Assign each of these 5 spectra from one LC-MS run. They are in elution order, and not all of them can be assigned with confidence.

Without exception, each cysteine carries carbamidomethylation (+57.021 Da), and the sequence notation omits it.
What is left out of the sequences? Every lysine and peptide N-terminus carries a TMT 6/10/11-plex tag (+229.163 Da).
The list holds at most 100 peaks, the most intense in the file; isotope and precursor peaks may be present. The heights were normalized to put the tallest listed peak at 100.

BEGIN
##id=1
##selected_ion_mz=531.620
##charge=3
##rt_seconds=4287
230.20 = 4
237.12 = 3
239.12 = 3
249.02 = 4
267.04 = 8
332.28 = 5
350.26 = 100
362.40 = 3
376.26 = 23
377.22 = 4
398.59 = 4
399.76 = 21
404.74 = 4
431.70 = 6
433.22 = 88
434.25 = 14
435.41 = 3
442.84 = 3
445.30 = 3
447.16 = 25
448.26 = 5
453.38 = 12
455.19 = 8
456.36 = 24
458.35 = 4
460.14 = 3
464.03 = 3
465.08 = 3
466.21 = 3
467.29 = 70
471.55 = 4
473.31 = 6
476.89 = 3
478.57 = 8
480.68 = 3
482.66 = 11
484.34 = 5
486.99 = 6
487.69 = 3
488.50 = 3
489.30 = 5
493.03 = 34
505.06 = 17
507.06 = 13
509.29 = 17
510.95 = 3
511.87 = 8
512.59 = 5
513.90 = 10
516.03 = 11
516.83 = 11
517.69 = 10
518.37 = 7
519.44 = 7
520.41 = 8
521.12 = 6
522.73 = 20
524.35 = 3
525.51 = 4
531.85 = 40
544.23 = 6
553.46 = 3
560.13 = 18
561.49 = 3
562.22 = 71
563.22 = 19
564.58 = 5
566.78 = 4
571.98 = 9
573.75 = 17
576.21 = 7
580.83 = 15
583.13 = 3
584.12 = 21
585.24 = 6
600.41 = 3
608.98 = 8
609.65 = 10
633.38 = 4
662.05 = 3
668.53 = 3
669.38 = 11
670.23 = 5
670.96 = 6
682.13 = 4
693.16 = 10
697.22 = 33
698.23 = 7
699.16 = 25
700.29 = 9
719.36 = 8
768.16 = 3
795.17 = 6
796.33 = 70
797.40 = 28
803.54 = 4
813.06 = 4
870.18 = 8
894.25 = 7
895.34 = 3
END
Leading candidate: GVS(+79.97)EIVHEGK (confidence 0.90)
Species: Mus musculus; Neutral mass: 1591.838 Da
Annotated peaks:
350.26 → y4 2+
376.26 → y1
377.22 → y1 iso1
399.76 → y5 2+
433.22 → y2
434.25 → y2 iso1
455.19 → b3-H3PO4
456.36 → y6 2+
467.29 → b7-H3PO4 2+
560.13 → b9-H3PO4 2+
562.22 → y3
563.22 → y3 iso1
571.98 → b8-H2O 2+
580.83 → b8 2+
584.12 → b4-H3PO4
585.24 → b4-H3PO4 iso1
609.65 → b9 2+
682.13 → b4
699.16 → y4
700.29 → y4 iso1
796.33 → b6-H3PO4
797.40 → b6-H3PO4 iso1

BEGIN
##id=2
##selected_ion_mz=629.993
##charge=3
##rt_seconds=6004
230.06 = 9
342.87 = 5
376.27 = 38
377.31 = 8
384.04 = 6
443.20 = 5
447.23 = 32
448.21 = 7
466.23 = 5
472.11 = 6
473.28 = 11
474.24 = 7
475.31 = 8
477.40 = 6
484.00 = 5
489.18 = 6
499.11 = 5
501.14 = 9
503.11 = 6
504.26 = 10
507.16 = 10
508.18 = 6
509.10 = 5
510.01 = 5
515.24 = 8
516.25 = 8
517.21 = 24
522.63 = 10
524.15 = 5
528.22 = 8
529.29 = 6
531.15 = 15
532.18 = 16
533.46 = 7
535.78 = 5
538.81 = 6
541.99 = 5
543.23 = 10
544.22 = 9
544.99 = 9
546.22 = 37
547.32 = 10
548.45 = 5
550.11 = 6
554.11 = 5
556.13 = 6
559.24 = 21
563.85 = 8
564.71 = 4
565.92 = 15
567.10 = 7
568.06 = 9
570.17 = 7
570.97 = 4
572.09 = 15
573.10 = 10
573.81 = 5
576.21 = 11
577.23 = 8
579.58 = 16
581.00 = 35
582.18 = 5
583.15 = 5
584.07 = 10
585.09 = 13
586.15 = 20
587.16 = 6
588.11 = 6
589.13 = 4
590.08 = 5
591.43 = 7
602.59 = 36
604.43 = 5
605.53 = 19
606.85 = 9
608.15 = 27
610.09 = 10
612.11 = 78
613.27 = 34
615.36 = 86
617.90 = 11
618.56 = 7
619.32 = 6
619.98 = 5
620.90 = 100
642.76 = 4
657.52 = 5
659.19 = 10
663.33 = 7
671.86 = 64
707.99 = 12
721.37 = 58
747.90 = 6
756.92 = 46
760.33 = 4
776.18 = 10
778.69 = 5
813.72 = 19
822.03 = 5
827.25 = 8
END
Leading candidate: SCSDT(+79.97)ALNAIVAK (confidence 0.55); else SCS(+79.97)DTALNAIVAK (confidence 0.20); else S(+79.97)CSDTALNAIVAK (confidence 0.05)
Localization is not certain.
Species: Mus musculus; Neutral mass: 1886.957 Da
Annotated peaks (top candidate):
376.27 → y1
377.31 → y1 iso1
447.23 → y2
448.21 → y2 iso1
515.24 → y8 2+
522.63 → b7 2+
546.22 → y3
547.32 → y3 iso1
579.58 → b8 2+
605.53 → y9 2+
615.36 → b9 2+
671.86 → b10 2+
707.99 → b12-H3PO4 2+
721.37 → b11 2+
756.92 → b12 2+

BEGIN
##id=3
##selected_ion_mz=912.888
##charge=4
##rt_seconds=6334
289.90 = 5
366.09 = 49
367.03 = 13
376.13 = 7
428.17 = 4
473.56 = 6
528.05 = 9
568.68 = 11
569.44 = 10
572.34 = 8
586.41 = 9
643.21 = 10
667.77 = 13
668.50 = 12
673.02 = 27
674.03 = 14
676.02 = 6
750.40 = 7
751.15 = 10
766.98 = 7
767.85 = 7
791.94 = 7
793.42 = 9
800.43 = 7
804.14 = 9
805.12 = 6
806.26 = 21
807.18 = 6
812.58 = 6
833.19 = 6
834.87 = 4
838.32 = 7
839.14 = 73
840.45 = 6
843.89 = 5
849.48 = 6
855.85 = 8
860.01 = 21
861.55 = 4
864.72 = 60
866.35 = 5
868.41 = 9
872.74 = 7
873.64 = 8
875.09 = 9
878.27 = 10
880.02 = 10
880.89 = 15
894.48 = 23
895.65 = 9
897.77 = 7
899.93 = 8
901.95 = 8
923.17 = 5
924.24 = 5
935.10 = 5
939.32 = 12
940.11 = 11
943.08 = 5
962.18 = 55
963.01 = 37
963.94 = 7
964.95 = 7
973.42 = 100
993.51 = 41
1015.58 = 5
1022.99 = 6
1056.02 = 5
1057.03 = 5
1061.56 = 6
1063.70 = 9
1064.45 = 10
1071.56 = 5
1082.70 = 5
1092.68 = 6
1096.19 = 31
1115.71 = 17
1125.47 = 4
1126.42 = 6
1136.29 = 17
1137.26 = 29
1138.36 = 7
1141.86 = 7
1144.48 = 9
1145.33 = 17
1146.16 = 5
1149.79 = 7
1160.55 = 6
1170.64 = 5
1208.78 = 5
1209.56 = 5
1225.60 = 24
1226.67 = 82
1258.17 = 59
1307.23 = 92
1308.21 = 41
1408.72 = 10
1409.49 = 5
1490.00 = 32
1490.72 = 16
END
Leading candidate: no confident match
Neutral mass: 3647.523 Da

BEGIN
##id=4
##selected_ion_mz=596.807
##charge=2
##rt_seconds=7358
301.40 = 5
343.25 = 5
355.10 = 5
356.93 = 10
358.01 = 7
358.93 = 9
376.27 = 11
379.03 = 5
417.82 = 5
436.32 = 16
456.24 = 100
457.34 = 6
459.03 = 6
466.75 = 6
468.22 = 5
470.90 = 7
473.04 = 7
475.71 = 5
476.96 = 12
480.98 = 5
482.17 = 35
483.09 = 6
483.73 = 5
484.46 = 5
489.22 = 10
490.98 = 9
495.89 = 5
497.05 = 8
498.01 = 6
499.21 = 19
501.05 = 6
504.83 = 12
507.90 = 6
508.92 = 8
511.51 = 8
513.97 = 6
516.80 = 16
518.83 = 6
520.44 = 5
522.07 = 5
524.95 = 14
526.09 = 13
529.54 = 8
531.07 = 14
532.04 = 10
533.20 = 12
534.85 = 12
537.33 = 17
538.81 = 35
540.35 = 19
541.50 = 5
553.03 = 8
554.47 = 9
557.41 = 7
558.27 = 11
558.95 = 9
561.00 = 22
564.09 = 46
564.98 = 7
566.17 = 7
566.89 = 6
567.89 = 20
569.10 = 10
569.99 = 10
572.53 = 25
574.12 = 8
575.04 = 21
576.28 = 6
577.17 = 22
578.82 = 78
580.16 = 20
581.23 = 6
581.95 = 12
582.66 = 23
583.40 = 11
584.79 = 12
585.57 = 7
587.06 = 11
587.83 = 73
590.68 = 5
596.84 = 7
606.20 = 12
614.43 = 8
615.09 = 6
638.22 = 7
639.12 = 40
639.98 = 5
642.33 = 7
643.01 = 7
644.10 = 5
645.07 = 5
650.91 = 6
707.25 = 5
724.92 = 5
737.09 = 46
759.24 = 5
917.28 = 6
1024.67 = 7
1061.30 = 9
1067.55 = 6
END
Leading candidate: LLPPS(+79.97)DEL (confidence 0.75)
Neutral mass: 1191.599 Da
Annotated peaks:
343.25 → b1
376.27 → y3
456.24 → b2
457.34 → b2 iso1
587.83 → parent-H2O 2+
639.12 → y6-H3PO4
639.98 → y6-H3PO4 iso1
737.09 → y6

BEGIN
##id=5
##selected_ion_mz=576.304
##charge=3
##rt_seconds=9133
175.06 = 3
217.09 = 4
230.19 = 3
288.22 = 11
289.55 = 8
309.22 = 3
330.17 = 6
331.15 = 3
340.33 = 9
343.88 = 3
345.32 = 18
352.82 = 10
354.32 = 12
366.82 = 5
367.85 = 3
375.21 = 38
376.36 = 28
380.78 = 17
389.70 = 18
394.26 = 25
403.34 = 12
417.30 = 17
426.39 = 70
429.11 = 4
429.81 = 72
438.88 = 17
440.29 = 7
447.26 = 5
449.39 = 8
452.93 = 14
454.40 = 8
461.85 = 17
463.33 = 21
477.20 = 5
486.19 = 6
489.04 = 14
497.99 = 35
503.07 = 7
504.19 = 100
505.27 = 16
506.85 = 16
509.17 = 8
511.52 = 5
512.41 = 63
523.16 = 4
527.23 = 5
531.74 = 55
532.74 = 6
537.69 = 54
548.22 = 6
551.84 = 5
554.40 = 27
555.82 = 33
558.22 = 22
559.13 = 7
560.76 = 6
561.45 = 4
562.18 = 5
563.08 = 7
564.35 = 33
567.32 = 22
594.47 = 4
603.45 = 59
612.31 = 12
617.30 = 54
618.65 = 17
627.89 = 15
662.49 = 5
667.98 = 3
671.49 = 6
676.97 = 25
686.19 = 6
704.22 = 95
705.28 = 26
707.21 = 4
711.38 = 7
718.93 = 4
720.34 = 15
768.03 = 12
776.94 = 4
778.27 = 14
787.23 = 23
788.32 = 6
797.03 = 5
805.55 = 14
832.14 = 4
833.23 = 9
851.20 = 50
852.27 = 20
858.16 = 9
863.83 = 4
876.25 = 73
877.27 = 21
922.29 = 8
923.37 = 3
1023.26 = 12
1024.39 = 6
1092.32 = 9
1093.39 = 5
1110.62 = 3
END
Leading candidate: PLS(+79.97)PTAFSLESLR (confidence 0.90)
Neutral mass: 1725.890 Da
Annotated peaks:
175.06 → y1
288.22 → y2
352.82 → y6 2+
375.21 → y3
389.70 → b6-H3PO4 2+
417.30 → y7-H2O 2+
426.39 → y7 2+
429.81 → b6-H2O 2+
438.88 → b6 2+
440.29 → b2
461.85 → y8 2+
463.33 → b7-H3PO4 2+
486.19 → y4-H2O
504.19 → y4
505.27 → y4 iso1
506.85 → b8-H3PO4 2+
509.17 → b3-H3PO4
512.41 → y9 2+ or b7 2+
555.82 → b8 2+
560.76 → y10 2+
603.45 → b9-H2O 2+
612.31 → b9 2+
617.30 → y5
627.89 → b10-H3PO4 2+
671.49 → b11-H3PO4 2+
676.97 → b10 2+
704.22 → b4 or y6
707.21 → b5-H3PO4
720.34 → b11 2+
768.03 → b12-H2O 2+
776.94 → b12 2+
778.27 → b6-H3PO4
787.23 → b5-H2O
788.32 → b5-H2O iso1
851.20 → y7
852.27 → y7 iso1
876.25 → b6
877.27 → b6 iso1
922.29 → y8
923.37 → y8 iso1
1023.26 → b7 or y9
1110.62 → b8

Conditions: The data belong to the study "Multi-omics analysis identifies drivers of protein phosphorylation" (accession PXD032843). Sample species: Mus musculus. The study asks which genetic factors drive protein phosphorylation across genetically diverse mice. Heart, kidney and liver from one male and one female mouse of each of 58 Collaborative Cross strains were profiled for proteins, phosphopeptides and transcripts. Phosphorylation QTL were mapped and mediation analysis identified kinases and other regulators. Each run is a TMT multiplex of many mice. Sample conditions: strain: Collaborative Cross strains (mixed in multiplex); material: liver; treatment: fasted 6 hours; extract: Fe-NTA phosphopeptide enrichment; multiplexed samples: male and female mice of 58 Collaborative Cross strains plus pooled reference. enzyme=trypsin. Fragmentation used: CID. Fragments were measured at unit resolution, so match them within 0.5 m/z.